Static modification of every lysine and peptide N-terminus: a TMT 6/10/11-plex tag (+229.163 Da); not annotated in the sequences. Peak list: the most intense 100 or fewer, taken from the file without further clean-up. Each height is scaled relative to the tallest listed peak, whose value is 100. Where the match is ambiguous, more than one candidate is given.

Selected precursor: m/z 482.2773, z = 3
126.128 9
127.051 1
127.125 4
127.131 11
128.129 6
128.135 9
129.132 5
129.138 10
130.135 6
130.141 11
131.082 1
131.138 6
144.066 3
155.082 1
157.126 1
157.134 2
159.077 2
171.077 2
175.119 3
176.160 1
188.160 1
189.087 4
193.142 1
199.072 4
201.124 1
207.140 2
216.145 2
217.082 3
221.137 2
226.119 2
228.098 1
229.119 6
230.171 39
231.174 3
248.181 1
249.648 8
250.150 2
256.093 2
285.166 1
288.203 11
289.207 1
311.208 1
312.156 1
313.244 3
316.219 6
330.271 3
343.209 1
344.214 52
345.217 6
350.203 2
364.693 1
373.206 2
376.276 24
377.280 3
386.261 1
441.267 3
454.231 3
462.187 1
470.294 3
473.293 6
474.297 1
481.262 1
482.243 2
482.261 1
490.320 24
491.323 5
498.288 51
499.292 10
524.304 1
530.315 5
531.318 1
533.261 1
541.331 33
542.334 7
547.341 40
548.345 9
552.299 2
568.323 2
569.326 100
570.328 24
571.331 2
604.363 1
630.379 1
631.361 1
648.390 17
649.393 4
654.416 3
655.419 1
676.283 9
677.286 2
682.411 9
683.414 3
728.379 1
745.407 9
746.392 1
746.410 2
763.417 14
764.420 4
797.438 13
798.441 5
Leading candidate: NPGAIDTGNK
ID confidence: confident, 99%
Mods: only the fixed ones | Elemental formula: C56[13C]8H107N15[15N]2O20 | Theoretical neutral mass: 1443.8087 Da | Mass error: +0.9 ppm | Matched intensity: 88% | Cleavages seen: 9 of 9 | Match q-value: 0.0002 | From protein: LD30822p (Dmel\CG6293, Q9VH02) | Organism: Drosophila melanogaster
Fragment ions: 569.33: b4, 344.21: b1, 498.29: b3, 547.34: y3, 230.17: tag ion, 541.33: a4, 376.28: y1, 490.32: y2, 570.33: b4 iso1, 648.39: y4, 763.42: y5, 797.44: b6, 127.13: reporter ion, 130.14: reporter ion, 499.29: b3 iso1, 129.14: reporter ion, 682.41: b5, 128.14: reporter ion, 548.35: y3 iso1, 126.13: reporter ion, 745.41: y5-H2O, 542.33: a4 iso1, 229.12: int. ID, 316.22: a1, 473.29: y2-NH3, 345.22: b1 iso1, 130.14: reporter ion, 128.13: reporter ion, 131.14: reporter ion, 530.32: y3-NH3, 129.13: reporter ion, 798.44: b6 iso1, 491.32: y2 iso1, 649.39: y4 iso1, 127.13: reporter ion, 764.42: y5 iso1, 189.09: int. DT-CO, 199.07: int. DT-H2O, 654.42: a5, 377.28: y1 iso1, 217.08: int. DT, 470.29: a3, 454.23: int. PGAID, 683.41: b5 iso1, 231.17: tag ion iso1, 441.27: b2, 226.12: int. PGA, 571.33: b4 iso2, 159.08: int. TG, 746.41: y5-H2O iso1, 552.30: b4-NH3, 373.21: y5-H2O^2, 746.39: y5-NH3, 631.36: y4-NH3, 131.08: int. TG-CO, 630.38: y4-H2O, 201.12: int. ID-CO, 474.30: y2-NH3 iso1, 531.32: y3-NH3 iso1, 655.42: a5 iso1, 155.08: int. PG

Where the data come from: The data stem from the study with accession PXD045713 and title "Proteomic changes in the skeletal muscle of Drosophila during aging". organism=Drosophila melanogaster. Sample details: run type: fraction series; strain: w1118; material: thorax (skeletal muscle), male; mixed conditions: age 1 week and 8 weeks; fraction: 15. The protease here was trypsin. Data were collected with HCD fragmentation on Orbitrap Fusion.